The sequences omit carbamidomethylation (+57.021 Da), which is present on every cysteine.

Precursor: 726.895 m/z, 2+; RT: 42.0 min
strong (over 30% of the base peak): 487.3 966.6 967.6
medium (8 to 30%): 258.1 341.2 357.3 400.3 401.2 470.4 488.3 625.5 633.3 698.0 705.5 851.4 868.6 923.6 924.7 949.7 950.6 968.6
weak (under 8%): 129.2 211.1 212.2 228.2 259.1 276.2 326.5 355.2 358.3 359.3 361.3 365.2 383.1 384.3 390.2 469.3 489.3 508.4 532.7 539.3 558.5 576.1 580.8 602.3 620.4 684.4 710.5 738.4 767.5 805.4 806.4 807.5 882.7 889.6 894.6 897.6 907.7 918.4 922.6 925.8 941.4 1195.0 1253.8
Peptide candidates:
1) [+43.0058]-RPQVTLLDPNEK - low, 55%
Annotation: 966.6 [b8] | 487.3 [y4] | 967.6 [b8 iso1] | 949.7 [b8-NH3] | 488.3 [y4 iso1] | 470.4 [y4-NH3] | 258.1 [y2-H2O] | 851.4 [b7] | 625.5 [b5] | 276.2 [y2] | 602.3 [y5] | 390.2 [y3] | 710.5 [a6] | 129.2 [y1-H2O] | 738.4 [b6] | 469.3 [y4-H2O] | 1253.8 [y11]

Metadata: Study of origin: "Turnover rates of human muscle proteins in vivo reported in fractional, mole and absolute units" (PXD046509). Species of origin: Homo sapiens. Sample details: material: vastus lateralis muscle; clinical group: healthy, physically active; treatment: daily deuterium oxide (D2O) intake; time: day 8 of D2O intake. Digestion protease: trypsin. The measurements used Q Exactive HF as the mass spectrometer and HCD for fragmentation. Fragments were measured at unit resolution, so match them within 0.5 m/z.